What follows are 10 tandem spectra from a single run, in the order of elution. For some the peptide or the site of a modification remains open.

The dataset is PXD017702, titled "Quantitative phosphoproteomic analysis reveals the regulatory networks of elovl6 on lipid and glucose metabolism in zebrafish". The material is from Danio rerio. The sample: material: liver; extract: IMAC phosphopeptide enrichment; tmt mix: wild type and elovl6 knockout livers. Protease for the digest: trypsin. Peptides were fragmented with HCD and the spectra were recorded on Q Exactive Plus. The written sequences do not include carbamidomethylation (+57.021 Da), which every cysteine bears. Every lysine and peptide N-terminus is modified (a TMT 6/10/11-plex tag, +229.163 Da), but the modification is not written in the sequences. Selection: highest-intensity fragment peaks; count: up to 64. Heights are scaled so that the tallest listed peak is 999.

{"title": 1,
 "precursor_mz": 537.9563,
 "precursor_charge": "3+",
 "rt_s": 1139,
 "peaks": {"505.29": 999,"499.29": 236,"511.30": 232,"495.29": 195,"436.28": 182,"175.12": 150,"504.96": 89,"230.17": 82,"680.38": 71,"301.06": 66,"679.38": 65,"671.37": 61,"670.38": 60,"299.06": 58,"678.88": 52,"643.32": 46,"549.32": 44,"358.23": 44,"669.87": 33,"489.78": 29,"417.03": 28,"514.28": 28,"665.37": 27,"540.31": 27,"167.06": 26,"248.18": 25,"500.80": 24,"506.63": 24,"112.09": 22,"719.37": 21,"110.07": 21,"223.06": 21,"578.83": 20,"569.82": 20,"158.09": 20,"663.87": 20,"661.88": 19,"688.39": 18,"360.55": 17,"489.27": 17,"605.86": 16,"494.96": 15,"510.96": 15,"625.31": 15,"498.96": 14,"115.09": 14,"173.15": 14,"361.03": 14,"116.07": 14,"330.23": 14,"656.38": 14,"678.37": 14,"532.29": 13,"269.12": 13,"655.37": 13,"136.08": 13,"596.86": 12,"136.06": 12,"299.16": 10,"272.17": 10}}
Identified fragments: {"immonium R-NH3": 112.09, "y1-NH3": 158.09, "y1": 175.12, "intact tag": 230.17, "a1": 330.23, "b1": 358.23, "y5(2+)": 436.28, "y6(2+)": 500.80, "prec-H3PO4(3+)": 505.29, "b3-H3PO4": 514.28, "b6-H3PO4(2+)": 549.32, "y8-H3PO4(2+)": 578.83, "b7-H3PO4(2+)": 605.86, "b4-H3PO4": 643.32, "b8-H3PO4(2+)": 670.38, "b8(2+)": 719.37}
What it could be:
1) QSS[+79.9663]EPKLER | 60%
2) QS[+79.9663]SEPKLER | 40%

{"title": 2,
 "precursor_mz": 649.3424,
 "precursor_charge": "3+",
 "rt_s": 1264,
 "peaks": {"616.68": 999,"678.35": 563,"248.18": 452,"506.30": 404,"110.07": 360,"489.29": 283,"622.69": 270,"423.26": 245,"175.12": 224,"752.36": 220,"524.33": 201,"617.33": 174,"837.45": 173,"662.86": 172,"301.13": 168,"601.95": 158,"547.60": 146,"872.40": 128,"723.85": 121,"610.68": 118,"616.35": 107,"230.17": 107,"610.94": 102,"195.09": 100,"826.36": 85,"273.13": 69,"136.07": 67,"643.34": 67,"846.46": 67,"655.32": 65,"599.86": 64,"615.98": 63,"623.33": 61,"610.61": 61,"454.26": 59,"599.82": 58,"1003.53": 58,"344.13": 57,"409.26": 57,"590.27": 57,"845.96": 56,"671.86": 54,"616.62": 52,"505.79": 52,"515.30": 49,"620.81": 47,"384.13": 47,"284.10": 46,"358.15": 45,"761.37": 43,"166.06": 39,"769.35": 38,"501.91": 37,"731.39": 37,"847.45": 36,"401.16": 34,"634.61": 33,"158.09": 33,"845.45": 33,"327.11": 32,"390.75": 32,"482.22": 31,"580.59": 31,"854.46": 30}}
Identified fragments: {"immonium H": 110.07, "y1-NH3": 158.09, "y1": 175.12, "intact tag": 230.17, "b3(2+)": 423.26, "b5-H3PO4(2+)": 506.30, "y4": 524.33, "prec-H3PO4(3+)": 616.68, "prec-H2O(3+)": 643.34, "b8-H3PO4(2+)": 662.86, "b9-H3PO4(2+)": 731.39, "y7": 837.45, "y9-H3PO4": 1003.53}
What it could be:
1) EKEPS[+79.9663]PTDHVIR | 90%

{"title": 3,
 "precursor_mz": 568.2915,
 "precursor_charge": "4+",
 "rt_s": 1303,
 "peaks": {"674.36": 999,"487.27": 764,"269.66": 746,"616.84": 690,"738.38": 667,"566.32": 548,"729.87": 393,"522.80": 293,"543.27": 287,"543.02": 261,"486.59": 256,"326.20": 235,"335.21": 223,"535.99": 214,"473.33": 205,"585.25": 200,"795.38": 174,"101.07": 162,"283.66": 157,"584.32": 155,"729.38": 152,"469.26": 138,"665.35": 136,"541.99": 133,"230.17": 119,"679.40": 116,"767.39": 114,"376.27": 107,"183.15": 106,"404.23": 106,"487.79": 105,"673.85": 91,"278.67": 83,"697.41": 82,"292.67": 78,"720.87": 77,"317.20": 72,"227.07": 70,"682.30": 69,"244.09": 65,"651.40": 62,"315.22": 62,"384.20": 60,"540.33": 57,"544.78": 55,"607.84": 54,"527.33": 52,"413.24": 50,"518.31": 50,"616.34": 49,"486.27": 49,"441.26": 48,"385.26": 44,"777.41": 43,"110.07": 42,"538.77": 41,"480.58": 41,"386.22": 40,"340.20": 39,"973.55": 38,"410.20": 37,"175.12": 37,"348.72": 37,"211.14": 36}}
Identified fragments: {"immonium Q": 101.07, "int PL-CO": 183.15, "int PL": 211.14, "intact tag": 230.17, "int QD": 244.09, "y3(2+)": 315.22, "b1": 317.20, "y1": 376.27, "b2-H2O": 386.22, "b2": 404.23, "y2": 473.33, "b3-H3PO4": 487.27, "y7(2+)": 522.80, "y8(2+)": 566.32, "b4-H3PO4": 584.32, "b3": 585.25, "y9-H2O(2+)": 607.84, "y9(2+)": 616.84, "y10-H2O(2+)": 665.35, "y10(2+)": 674.36, "b4": 682.30, "b5-H3PO4": 697.41, "y11-H2O(2+)": 729.38, "y11-NH3(2+)": 729.87, "y11(2+)": 738.38, "a5": 767.39, "b5": 795.38, "y6": 973.55}
What it could be:
1) SST[+79.9663]PLQDTSASQERPK | 80%
2) SS[+79.9663]TPLQDTSASQERPK | 15%

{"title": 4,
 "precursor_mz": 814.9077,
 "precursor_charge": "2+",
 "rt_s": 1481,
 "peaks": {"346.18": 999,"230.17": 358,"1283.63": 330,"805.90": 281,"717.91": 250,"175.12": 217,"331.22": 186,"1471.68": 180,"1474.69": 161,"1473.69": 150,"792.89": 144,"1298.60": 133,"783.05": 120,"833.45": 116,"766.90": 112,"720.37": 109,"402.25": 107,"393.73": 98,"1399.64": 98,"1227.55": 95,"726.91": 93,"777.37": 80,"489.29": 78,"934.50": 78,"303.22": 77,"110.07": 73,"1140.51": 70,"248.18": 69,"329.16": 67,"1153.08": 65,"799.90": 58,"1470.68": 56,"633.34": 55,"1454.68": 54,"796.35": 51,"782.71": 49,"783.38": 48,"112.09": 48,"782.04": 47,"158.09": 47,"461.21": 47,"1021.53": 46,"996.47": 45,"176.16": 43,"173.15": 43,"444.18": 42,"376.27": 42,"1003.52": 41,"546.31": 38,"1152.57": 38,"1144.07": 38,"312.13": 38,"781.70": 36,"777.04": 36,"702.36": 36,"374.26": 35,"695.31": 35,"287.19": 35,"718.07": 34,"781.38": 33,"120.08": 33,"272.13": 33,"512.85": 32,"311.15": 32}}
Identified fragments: {"immonium R-NH3": 112.09, "immonium F": 120.08, "y1-NH3": 158.09, "y1": 175.12, "intact tag": 230.17, "y2-NH3": 272.13, "a1": 303.22, "y3-NH3": 329.16, "b1": 331.22, "y3": 346.18, "a2": 374.26, "b2": 402.25, "y4-NH3": 444.18, "y4": 461.21, "b3": 489.29, "b4": 546.31, "b5": 633.34, "y6": 695.31, "b6-H2O": 702.36, "b6": 720.37, "y7": 796.35, "prec-H2O(2+)": 805.90, "b7": 833.45, "b8": 934.50, "y9": 996.47, "b9-H2O": 1003.52, "b9": 1021.53, "y11": 1140.51, "y12": 1227.55, "b11": 1283.63, "y13": 1298.60, "b13": 1454.68}
What it could be:
1) TASGSSITSFDGNR | 99%

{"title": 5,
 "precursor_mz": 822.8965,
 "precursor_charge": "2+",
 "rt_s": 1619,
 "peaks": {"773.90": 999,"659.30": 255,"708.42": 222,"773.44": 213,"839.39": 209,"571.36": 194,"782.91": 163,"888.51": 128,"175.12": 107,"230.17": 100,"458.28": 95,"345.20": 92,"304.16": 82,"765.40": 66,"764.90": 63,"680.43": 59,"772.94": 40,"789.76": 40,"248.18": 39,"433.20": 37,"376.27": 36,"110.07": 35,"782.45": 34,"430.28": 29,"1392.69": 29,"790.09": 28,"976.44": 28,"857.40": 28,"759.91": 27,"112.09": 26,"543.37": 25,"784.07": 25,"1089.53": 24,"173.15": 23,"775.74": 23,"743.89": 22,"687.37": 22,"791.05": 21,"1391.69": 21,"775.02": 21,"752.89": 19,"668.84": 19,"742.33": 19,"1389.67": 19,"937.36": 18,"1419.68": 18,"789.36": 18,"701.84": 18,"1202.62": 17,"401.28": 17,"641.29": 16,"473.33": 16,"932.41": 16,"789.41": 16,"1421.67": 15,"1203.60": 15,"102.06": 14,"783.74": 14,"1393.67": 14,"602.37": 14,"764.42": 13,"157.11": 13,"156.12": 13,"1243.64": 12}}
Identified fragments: {"immonium E": 102.06, "immonium H": 110.07, "immonium R-NH3": 112.09, "y1-H2O": 157.11, "y1": 175.12, "intact tag": 230.17, "y2": 304.16, "b1": 345.20, "a2": 430.28, "y3": 433.20, "b2": 458.28, "a3": 543.37, "b3": 571.36, "y5-H2O": 641.29, "y5": 659.30, "a4": 680.43, "b4": 708.42, "y6-H3PO4": 742.33, "prec-H3PO4(2+)": 773.90, "y7-H3PO4": 839.39, "b6-H3PO4": 888.51, "y7": 937.36, "y8-H3PO4": 976.44, "y9-H3PO4": 1089.53, "b9-H3PO4": 1243.64}
What it could be:
1) DLLHPT[+79.9663]PEEER | 99%

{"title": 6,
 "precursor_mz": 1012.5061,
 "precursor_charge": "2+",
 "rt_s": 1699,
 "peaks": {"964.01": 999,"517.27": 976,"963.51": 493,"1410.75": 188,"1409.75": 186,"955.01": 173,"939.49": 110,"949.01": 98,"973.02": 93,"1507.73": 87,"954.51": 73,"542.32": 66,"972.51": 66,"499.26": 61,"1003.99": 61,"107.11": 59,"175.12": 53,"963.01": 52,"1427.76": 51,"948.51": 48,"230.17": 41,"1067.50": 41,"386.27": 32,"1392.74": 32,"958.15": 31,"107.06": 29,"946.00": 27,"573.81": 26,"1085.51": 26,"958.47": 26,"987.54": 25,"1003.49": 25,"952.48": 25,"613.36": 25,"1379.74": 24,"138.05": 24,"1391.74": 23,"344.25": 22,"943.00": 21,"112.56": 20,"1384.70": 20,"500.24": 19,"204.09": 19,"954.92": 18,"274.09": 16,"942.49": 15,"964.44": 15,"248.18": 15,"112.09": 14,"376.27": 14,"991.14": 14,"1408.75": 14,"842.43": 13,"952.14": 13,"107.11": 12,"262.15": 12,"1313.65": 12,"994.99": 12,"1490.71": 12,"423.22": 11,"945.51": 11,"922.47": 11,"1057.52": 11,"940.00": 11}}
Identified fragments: {"immonium R-NH3": 112.09, "y1": 175.12, "intact tag": 230.17, "y2": 262.15, "b1": 386.27, "int PPLD": 423.22, "y5-H2O": 499.26, "y5": 517.27, "b3-H3PO4": 542.32, "b4-H3PO4": 613.36, "y8": 842.43, "y9": 939.49, "prec-H3PO4(2+)": 963.51, "prec-H3PO4(2+) M+1": 964.01, "b8-H3PO4": 987.54, "prec-H2O(2+)": 1003.49, "a8": 1057.52, "b8-H2O": 1067.50, "b8": 1085.51, "y13": 1313.65, "y14": 1384.70, "b12-H3PO4": 1409.75, "b12-H3PO4 M+1": 1410.75, "b12": 1507.73}
What it could be:
1) RSS[+79.9663]ASSSLPPLDPASSR | 55%
2) RS[+79.9663]SASSSLPPLDPASSR | 40%

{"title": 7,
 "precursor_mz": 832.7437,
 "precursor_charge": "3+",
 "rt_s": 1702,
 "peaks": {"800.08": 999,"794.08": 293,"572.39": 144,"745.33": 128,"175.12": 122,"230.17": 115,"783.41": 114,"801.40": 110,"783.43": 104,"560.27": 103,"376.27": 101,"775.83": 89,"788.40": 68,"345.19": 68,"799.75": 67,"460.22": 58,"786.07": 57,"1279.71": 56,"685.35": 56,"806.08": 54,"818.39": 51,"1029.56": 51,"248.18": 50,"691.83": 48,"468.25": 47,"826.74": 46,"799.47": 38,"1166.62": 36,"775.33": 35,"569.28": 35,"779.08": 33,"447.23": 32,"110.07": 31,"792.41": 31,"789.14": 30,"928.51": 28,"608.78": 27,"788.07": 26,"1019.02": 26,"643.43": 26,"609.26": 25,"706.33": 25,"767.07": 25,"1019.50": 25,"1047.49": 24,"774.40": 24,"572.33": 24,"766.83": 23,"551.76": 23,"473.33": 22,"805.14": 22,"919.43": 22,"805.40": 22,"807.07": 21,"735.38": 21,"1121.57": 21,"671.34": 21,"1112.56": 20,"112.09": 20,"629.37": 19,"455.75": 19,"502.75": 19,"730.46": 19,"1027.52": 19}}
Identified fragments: {"immonium H": 110.07, "immonium R-NH3": 112.09, "y1": 175.12, "intact tag": 230.17, "b1": 345.19, "b2": 460.22, "b5(2+)": 468.25, "b6-H3PO4(2+)": 502.75, "b7-H3PO4(2+)": 560.27, "b7(2+)": 609.26, "y6": 629.37, "y8": 799.47, "prec-H3PO4(3+)": 800.08, "prec-H2O(3+)": 826.74, "y9": 928.51, "y18-H3PO4(2+)": 1027.52, "y10": 1029.56, "b18-H3PO4(2+)": 1112.56, "y11": 1166.62, "y12": 1279.71}
What it could be:
1) DDRYRS[+79.9663]DIHTEAVQAALAR | 99%

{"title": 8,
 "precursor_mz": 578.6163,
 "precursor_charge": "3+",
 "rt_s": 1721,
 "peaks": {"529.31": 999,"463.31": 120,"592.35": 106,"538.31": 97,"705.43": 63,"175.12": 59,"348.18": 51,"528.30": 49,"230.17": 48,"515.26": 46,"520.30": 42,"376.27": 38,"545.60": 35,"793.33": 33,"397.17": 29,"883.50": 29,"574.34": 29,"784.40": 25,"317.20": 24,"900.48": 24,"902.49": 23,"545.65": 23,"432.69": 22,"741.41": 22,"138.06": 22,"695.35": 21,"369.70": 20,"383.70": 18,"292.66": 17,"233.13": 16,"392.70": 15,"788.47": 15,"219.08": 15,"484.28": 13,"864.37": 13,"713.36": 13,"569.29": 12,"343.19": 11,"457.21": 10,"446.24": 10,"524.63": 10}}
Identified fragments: {"intact tag": 230.17, "b1": 317.20, "y1": 376.27, "b2": 446.24, "y2": 463.31, "b3-H3PO4": 515.26, "y3-H2O": 574.34, "y3": 592.35, "y4": 705.43, "b5-H3PO4": 713.36, "b6-H3PO4": 784.40, "y5-CH4SO": 788.47, "b5-H2O": 793.33, "b6-H2O": 864.37}
What it could be:
1) SES[+79.9663]PTAM[+15.9949]LESK | 90%

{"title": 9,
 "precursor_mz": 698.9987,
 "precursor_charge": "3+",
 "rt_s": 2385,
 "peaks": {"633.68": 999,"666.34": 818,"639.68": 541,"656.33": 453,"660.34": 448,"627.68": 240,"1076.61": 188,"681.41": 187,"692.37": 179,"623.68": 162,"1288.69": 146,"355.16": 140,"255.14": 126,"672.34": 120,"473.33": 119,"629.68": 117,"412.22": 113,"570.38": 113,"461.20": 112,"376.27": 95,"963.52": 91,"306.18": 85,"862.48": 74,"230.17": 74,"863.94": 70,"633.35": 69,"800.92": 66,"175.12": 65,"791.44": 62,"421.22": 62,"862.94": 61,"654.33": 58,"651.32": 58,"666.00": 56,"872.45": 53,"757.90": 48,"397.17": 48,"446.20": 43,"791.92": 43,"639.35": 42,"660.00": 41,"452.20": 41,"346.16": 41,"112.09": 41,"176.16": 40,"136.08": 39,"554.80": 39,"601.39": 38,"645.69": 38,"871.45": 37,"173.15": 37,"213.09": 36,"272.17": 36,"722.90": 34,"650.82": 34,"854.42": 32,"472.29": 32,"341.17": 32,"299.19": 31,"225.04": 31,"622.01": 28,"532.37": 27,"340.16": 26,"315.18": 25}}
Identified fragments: {"immonium R-NH3": 112.09, "immonium Y": 136.08, "y1": 175.12, "intact tag": 230.17, "y2-NH3": 255.14, "y2": 272.17, "b4-H3PO4(2+)": 355.16, "b1": 397.17, "b6-H3PO4(2+)": 461.20, "y4": 472.29, "prec-H3PO4(3+)": 666.34, "y6": 692.37, "y13(2+)": 722.90, "y7": 791.44, "y15-H3PO4(2+)": 800.92, "y8": 862.48, "y9": 963.52, "y10": 1076.61, "y12": 1288.69}
What it could be:
1) S[+79.9663]SS[+79.9663]RPDLTAVGYSLPR | 55%
2) S[+79.9663]S[+79.9663]SRPDLTAVGYSLPR | 40%

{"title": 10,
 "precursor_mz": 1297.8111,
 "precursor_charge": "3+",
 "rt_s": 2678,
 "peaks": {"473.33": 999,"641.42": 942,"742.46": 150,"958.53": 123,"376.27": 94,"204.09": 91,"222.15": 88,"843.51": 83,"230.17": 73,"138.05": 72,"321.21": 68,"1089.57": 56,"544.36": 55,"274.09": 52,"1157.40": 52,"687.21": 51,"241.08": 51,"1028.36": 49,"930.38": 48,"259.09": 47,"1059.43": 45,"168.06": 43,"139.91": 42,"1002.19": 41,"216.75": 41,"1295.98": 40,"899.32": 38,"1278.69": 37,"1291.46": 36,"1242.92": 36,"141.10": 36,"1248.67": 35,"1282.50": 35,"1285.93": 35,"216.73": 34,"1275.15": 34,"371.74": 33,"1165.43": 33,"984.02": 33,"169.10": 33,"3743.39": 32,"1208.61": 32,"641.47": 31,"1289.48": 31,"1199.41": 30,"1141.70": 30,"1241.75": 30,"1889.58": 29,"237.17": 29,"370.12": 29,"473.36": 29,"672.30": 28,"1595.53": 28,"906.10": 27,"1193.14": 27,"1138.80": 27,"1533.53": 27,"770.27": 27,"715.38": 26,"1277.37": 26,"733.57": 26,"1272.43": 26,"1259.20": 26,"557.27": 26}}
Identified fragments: {"int PA-CO": 141.10, "int PA": 169.10, "intact tag": 230.17, "y2(2+)": 237.17, "int EE-H2O": 241.08, "int EE": 259.09, "y4(2+)": 321.21, "y5(2+)": 371.74, "y1": 376.27, "y2": 473.33, "y3": 544.36, "b3-H3PO4": 557.27, "y4": 641.42, "b4-H3PO4": 672.30, "y5": 742.46, "b4": 770.27, "y6": 843.51, "b5": 899.32, "b6-H3PO4": 930.38, "y7": 958.53, "b6": 1028.36, "b7-H3PO4": 1059.43, "y8": 1089.57, "b7": 1157.40, "b8": 1272.43, "b9-H3PO4": 1289.48, "b11-H3PO4": 1533.53, "b13": 1889.58}
What it could be:
1) EES[+79.9663]DEEEDDDEEEDDS[+79.9663]EEEEMDTTPAPK | 99%